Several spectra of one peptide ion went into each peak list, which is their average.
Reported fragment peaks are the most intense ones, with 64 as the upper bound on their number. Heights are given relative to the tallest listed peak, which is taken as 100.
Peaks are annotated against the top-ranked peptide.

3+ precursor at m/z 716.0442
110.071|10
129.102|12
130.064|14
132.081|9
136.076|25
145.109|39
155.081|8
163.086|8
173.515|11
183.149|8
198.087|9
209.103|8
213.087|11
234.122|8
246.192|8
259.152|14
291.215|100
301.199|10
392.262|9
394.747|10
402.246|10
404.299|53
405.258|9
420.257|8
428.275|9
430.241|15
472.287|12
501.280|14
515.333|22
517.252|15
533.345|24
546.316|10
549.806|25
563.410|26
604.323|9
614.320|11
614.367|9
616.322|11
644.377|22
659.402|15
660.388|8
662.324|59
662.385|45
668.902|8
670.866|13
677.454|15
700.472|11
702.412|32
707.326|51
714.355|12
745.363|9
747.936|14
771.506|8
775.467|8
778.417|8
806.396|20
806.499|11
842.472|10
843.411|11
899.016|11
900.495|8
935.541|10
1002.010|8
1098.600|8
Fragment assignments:
291.22: y1 +K(+144.10)
563.41: y2 +K(+144.10)
677.45: y3 +N
806.50: y4 +E
935.54: y5 +E
1098.60: y6 +Y
549.81: y6++
614.32: y7++ +E
670.87: y8++ +I
259.15: b1 +(+144.10)-N
707.33: b4 +FWD
806.40: b5 +V
394.75: y4-H2O++
136.08: Y immonium
145.11: whole tag
Sequence: (+144.10)-NFWDVIEYEENK(+144.10)K(+144.10), firm, 99%
Mods: an iTRAQ 4-plex tag on the N-terminus, an iTRAQ 4-plex tag on K12 and an iTRAQ 4-plex tag on K13 | Calculated mass: 2145.1108 Da | Bond coverage: 10 of 12 | Stretches of unproven order: F2-D4

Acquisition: Source species: Plasmodium falciparum. Fragmentation: HCD.